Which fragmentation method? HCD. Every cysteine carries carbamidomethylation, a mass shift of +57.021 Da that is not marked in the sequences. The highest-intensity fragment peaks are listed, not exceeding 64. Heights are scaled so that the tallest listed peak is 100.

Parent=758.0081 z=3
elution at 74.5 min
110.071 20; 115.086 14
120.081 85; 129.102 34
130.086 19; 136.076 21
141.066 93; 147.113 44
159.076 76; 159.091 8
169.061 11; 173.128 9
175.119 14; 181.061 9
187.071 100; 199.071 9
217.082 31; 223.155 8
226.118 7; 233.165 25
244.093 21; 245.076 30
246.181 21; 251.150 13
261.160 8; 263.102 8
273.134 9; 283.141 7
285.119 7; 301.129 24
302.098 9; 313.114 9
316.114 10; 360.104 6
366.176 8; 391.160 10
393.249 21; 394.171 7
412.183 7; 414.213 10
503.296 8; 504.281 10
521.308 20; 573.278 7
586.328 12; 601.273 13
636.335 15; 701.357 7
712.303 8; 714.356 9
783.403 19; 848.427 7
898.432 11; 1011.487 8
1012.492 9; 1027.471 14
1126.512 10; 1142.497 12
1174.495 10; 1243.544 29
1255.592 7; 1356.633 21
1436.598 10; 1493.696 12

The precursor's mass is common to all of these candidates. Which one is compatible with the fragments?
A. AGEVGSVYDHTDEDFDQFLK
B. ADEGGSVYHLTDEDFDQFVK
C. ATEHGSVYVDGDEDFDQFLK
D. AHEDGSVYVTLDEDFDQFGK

Answer: B (ADEGGSVYHLTDEDFDQFVK). Count of matched b and y ions: 1 for A, 15 for B, 1 for C and 1 for D.

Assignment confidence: 0.99
Explained peaks: 187.071 (b2), 120.081 (Imm-F), 159.076 (a2), 147.113 (y1), 129.102 (y1-H2O), 217.082 (internal-TD), 245.076 (internal-DE), 1243.544 (y10), 301.129 (internal-YH), 246.181 (y2), 136.076 (Imm-Y), 393.249 (y3), 1356.633 (y11), 244.093 (internal-DQ), 521.308 (y4), 110.071 (Imm-H), 783.403 (y6), 130.086 (y1-NH3), 636.335 (y5), 1027.471 (y8), 251.150 (internal-HL), 1493.696 (y12), 1142.497 (y9), 898.432 (y7), 169.061 (b2-H2O), 316.114 (b3), 414.213 (internal-YHL), 391.160 (internal-FDQ), 504.281 (y4-NH3), 199.071 (internal-TD-H2O), 273.134 (internal-YH-CO), 302.098 (internal-DEG), 263.102 (internal-DF), 503.296 (y4-H2O), 261.160 (y4²⁺), 223.155 (internal-HL-CO), 360.104 (internal-DED)